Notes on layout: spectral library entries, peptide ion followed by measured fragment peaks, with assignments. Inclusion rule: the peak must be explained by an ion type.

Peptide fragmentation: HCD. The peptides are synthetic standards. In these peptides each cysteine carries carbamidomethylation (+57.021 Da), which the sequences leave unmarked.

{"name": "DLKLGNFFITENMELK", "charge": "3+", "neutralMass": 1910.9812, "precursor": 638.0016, "peakList": [[120.081, 100, "imm F"], [129.102, 19, "y1-H2O"], [130.087, 5, "y1-NH3"], [147.113, 11, "y1"], [201.123, 11, "a2"], [203.103, 3, "int. TE-CO"], [215.139, 3, "int. IT"], [231.097, 5, "int. TE"], [246.091, 4, "int. NM"], [260.197, 10, "y2"], [261.090, 3, "int. ME"], [345.141, 8, "int. TEN"], [371.229, 5, "y3-H2O"], [375.131, 5, "int. ENM"], [389.240, 5, "y3"], [432.224, 4, "int. LGNF"], [470.295, 3, "b4"], [476.180, 4, "int. TENM"], [520.279, 6, "y4"], [624.334, 4, "b6-NH3"], [634.322, 13, "y5"], [641.362, 14, "b6"], [763.366, 15, "y6"], [770.418, 3, "b7-H2O"], [771.405, 9, "b7-NH3"], [788.431, 27, "b7"], [833.439, 3, "y14-H2O 2+"], [864.413, 48, "y7"], [918.472, 5, "b8-NH3"], [935.497, 10, "b8"], [959.489, 3, "y8-H2O"], [977.497, 22, "y8"]]}
Probability correct: 99%

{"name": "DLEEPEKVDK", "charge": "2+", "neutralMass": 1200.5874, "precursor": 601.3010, "peakList": [[102.055, 2, "imm E"], [129.102, 20, "y1-H2O"], [130.086, 4, "y1-NH3"], [147.113, 9, "y1"], [201.123, 100, "a2"], [215.139, 4, "int. LE-CO"], [227.102, 4, "int. EP"], [229.118, 46, "b2"], [231.097, 5, "int. EE-CO"], [241.083, 5, "int. EE-H2O"], [243.134, 6, "int. LE"], [259.092, 13, "int. EE"], [262.140, 9, "y2"], [330.166, 2, "a3"], [340.151, 2, "b3-H2O"], [355.198, 12, "int. PEK"], [358.161, 20, "b3"], [358.205, 8, "y6 2+"], [361.208, 6, "y3"], [413.719, 8, "y7-H2O 2+"], [454.267, 10, "int. PEKV"], [478.240, 13, "y8-H2O 2+"], [489.303, 9, "y4"], [543.787, 8, "y9 2+"], [569.293, 11, "int. PEKVD"], [592.295, 3, "precursor-H2O 2+"], [592.789, 4, "precursor-NH3 2+"], [618.346, 3, "y5"], [697.390, 5, "y6-H2O"], [715.398, 79, "y6"], [826.432, 14, "y7-H2O"], [827.419, 4, "y7-NH3"], [844.442, 20, "y7"], [940.462, 3, "b8"], [955.474, 9, "y8-H2O"], [973.483, 32, "y8"], [1055.488, 5, "b9"]]}
Probability correct: 99%

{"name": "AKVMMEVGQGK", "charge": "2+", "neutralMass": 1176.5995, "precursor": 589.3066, "peakList": [[129.102, 100, "y1-H2O"], [130.086, 1, "y1-NH3"], [147.113, 3, "y1"], [183.113, 5, "b2-NH3"], [186.087, 1, "int. GQ"], [186.123, 2, "y2-H2O"], [200.139, 49, "b2"], [203.122, 3, "int. VM-CO"], [204.134, 11, "y2"], [231.116, 4, "int. VM"], [261.090, 3, "int. ME"], [263.088, 1, "int. MM"], [271.213, 2, "a3"], [281.197, 14, "b3-H2O"], [285.156, 2, "int. VGQ"], [299.208, 26, "b3"], [314.184, 3, "y3-H2O"], [315.165, 4, "y3-NH3"], [332.193, 6, "y3"], [359.210, 2, "int. KVM"], [360.158, 2, "int. MEV"], [362.156, 1, "int. VMM"], [372.188, 3, "y4-NH3"], [389.214, 30, "y4"], [392.130, 5, "int. MME"], [402.254, 1, "a4"], [430.248, 6, "b4"], [471.258, 2, "y5-NH3"], [488.282, 22, "y5"], [491.199, 7, "int. VMME"], [553.788, 14, "y10 2+"], [561.290, 2, "b5"], [580.296, 2, "precursor-H2O 2+"], [580.793, 4, "precursor-NH3 2+"], [599.314, 4, "y6-H2O"], [617.325, 17, "y6"], [690.330, 3, "b6"], [731.340, 2, "y7-NH3"], [748.366, 35, "y7"], [789.400, 3, "b7"], [862.380, 3, "y8-NH3"], [879.406, 66, "y8"], [960.466, 2, "y9-H2O"], [961.454, 3, "y9-NH3"], [978.474, 61, "y9"]]}
Probability correct: 99%

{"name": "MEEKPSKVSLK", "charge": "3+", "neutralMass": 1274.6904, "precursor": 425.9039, "peakList": [[129.102, 100, "y1-H2O"], [130.086, 17, "y1-NH3"], [147.113, 19, "y1"], [233.095, 12, "a2"], [260.196, 6, "y2"], [261.090, 4, "b2"], [295.178, 2, "int. KPS-H2O"], [313.187, 17, "int. KPS"], [347.228, 15, "y3"], [379.742, 4, "y7 2+"], [412.257, 11, "int. PSKV"], [428.288, 2, "y4-H2O"], [443.791, 2, "y8 2+"], [446.300, 8, "y4"], [499.290, 6, "int. PSKVS"], [563.826, 2, "y10-H2O 2+"], [574.387, 4, "y5"], [612.371, 7, "int. PSKVSL"], [661.427, 5, "y6"], [740.468, 4, "y7-H2O"], [758.477, 25, "y7"]]}
Probability correct: 99%